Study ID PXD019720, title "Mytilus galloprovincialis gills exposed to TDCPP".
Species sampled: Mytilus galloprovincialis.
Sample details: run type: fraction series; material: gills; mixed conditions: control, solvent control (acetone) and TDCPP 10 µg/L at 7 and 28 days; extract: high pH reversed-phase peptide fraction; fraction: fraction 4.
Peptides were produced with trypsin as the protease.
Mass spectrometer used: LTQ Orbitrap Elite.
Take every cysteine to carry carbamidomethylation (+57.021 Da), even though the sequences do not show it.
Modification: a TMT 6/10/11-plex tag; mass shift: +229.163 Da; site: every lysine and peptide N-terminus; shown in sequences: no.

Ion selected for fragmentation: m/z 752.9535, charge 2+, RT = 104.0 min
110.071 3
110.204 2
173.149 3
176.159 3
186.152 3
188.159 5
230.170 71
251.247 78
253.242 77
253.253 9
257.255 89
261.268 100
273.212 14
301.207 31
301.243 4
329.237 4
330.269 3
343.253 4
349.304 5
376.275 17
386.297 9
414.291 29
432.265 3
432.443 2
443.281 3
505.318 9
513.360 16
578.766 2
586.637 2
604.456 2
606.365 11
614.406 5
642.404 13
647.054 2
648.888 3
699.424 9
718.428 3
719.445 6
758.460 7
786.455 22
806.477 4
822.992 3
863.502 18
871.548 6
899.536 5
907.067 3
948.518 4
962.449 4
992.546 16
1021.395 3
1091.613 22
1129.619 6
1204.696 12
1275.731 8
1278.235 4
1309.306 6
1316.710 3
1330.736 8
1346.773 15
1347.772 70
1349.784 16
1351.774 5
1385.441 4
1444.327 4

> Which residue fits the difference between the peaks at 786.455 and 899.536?
For a gap of 113.081, the match is leucine or isoleucine (L/I), with residue mass 113.084.

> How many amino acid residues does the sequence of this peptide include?
10 residues in total.

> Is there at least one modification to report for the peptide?
The answer is no.

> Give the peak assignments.
y1 at 376.275, y2 at 505.318, y3 at 606.365, y4 at 719.445, y5 at 806.477, y6 at 863.502, y7 at 992.546, y8 at 1091.613, y9 at 1204.696, b1 at 301.207, b2 at 414.291, b3 at 513.360, b4 at 642.404, b5 at 699.424, b6 at 786.455, b7 at 899.536, b9 at 1129.619, a1 at 273.212, a2 at 386.297, a4 at 614.406, a6 at 758.460, a7 at 871.548, whole tag at 230.170

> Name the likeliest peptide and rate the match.
1) AIVEGSITEK | very strong, 99%

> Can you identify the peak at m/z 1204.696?
The peak at m/z 1204.696 is y9: the last 9 residues (IVEGSITEK), charge 1+.

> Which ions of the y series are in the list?
y1, y2, y3, y4, y5, y6, y7, y8 and y9.